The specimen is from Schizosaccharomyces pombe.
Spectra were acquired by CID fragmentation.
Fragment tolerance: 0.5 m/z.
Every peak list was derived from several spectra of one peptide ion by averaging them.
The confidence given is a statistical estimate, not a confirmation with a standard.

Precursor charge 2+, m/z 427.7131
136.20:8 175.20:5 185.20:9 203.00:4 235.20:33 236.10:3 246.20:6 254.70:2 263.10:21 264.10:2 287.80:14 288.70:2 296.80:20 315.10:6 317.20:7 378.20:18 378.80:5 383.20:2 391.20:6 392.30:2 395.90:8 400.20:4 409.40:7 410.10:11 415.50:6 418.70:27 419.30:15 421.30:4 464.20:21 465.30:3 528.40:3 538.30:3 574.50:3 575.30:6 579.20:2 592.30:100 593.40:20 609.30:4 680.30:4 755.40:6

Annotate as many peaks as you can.
| m/z | ion |
|---|---|
| 175.20 | y1 |
| 246.20 | y2 |
| 317.20 | y3 |
| 464.20 | y4 |
| 592.30 | y5 |
| 296.80 | y5 2+ |
| 755.40 | y6 |
| 378.20 | y6 2+ |
| 263.10 | b2 |
| 391.20 | b3 |
| 538.30 | b4 |
| 609.30 | b5 |
| 680.30 | b6 |
| 575.30 | y5-NH3 |
| 235.20 | a2 |
| 418.70 | parent-H2O 2+ |
| 136.20 | Imm-Y |
| 392.30 | b3 isotope |
| 465.30 | y4 isotope |
| 593.40 | y5 isotope |

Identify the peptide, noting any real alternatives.
1. VYQM[Oxidation]AAR [99%]

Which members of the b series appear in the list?
b2, b3, b4, b5 and b6.

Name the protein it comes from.
Probable pre-mRNA-splicing factor ATP-dependent RNA helicase prp43 (prp43, O42945), residues 722 to 728.

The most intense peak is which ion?
The peak at m/z 592.30 is y5: the last 5 residues (QMAAR), charge 1+.